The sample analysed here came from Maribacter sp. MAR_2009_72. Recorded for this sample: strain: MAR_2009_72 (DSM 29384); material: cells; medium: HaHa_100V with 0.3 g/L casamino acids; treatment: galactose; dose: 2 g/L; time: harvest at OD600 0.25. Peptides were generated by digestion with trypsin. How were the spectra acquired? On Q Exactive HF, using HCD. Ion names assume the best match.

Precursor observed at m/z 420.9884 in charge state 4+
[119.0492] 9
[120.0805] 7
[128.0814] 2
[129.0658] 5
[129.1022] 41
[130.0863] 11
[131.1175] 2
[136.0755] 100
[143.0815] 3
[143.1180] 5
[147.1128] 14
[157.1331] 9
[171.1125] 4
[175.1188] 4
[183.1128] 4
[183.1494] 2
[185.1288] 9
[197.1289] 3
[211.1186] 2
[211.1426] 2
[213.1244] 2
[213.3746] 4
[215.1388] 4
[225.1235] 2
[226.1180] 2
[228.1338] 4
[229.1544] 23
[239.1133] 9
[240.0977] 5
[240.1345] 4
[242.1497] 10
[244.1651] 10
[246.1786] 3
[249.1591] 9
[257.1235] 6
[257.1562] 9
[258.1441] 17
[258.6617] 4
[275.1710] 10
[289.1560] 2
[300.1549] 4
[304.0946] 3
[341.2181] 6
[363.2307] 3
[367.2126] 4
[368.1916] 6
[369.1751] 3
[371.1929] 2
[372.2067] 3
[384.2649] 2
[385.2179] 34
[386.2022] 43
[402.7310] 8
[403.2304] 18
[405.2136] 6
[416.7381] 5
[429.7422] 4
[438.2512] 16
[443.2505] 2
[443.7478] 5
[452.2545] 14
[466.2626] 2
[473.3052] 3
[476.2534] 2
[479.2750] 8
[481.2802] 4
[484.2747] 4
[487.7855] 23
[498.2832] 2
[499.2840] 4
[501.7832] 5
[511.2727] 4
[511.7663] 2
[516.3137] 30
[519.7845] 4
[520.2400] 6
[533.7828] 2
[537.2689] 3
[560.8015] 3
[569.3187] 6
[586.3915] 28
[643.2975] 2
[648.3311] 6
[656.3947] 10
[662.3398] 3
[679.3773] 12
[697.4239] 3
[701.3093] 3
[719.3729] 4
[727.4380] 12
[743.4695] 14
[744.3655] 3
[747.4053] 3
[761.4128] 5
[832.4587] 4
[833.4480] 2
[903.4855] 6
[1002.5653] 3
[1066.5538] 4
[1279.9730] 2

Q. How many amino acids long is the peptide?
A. The peptide is 14 residues long.

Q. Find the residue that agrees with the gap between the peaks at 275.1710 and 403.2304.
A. Taking the difference yields 128.0594, in agreement with glutamine (Q), residue mass 128.0586.

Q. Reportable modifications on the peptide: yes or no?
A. No.

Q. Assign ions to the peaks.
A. imm Y at 136.0755 | y3-NH3 at 386.2022 | y1-H2O at 129.1022 | y3-H2O at 385.2179 | y4 at 516.3137 | y3 at 403.2304 | y2-NH3 at 258.1441 | b8 2+ at 452.2545 | y1 at 147.1128 | y5 at 679.3773 | y1-NH3 at 130.0863 | int. IQ at 242.1497 | y2 at 275.1710 | int. LA-CO at 157.1331 | int. LA at 185.1288 | imm F at 120.0805 | b8 at 903.4855 | b3 at 405.2136 | b5 at 648.3311 | int. QQ at 257.1235 | b4 at 520.2400 | b7 2+ at 416.7381 | b9 2+ at 501.7832 | int. AV-CO at 143.1180 | b6 at 761.4128 | b7 at 832.4587 | y4-NH3 at 499.2840 | int. AV at 171.1125 | y4 2+ at 258.6617 | b9 at 1002.5653 | y5-NH3 at 662.3398 | int. AA at 143.0815 | b6-H2O 2+ at 372.2067 | b8-H2O 2+ at 443.2505

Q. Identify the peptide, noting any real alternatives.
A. KFEDKLAAVYIQQK
Confidence in the match: very strong, 99%

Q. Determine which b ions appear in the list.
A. b3, b4, b5, b6, b7, b8 and b9.

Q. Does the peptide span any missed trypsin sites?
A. 2: after K1 and K5.

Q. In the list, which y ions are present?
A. y1, y2, y3, y4 and y5.